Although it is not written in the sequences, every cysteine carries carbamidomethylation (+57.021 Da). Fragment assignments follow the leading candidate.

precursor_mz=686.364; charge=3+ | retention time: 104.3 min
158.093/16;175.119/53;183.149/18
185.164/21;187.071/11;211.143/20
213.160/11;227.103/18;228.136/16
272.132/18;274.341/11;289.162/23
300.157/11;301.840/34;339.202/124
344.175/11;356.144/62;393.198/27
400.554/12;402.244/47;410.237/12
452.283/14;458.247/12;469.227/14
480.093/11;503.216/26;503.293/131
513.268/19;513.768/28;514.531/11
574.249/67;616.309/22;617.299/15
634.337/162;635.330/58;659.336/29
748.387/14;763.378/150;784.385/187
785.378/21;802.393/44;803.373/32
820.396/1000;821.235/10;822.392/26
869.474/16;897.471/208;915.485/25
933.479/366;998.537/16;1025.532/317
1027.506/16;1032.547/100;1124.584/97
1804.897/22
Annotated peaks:
y1	175.119
y2	289.162
y3	402.244
y4	503.293
y5	634.337
y6	763.378
y7	820.396
y8	933.479
y9	1032.547
b2	211.143
b4	469.227
b7	784.385
b8	897.471
b9	1025.532
b10	1124.584
y1-NH3	158.093
y2-NH3	272.132
y5-NH3	617.299
y7-H2O	802.393
y7-NH3	803.373
a2	183.149
a8	869.474
int VL-CO	185.164
int GE	187.071
int VL	213.160
int PE	227.103
int QV	228.136
int LGE	300.157
int PLQ	339.202
int PEE	356.144
int APLQ	410.237
int PEEF	503.216
int PEEFA	574.249
What it could be:
  LPEEFAPLQVLGEMTLNR - 99%
Mods: none | Chemical formula: C92H149N23O28S | Cleavages seen: 13 of 17 | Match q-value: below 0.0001 | From protein: Catalase (SMACR_06468, A0A8S8ZN54) | Position in protein: 334-351 | Organism: Sordaria macrospora | Neutral mass: 2056.070 Da | Termini: one end was not made by the enzyme

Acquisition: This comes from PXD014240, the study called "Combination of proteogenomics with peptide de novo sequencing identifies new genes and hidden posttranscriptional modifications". Material from Sordaria macrospora was analysed. The sample: strain: R19027 (wild type); genotype: wild type; genome: PRJNA391581; material: mycelium; time: 7 days; medium: BMM liquid medium; method: trypsin digestion, pH 8. Protease used: trypsin.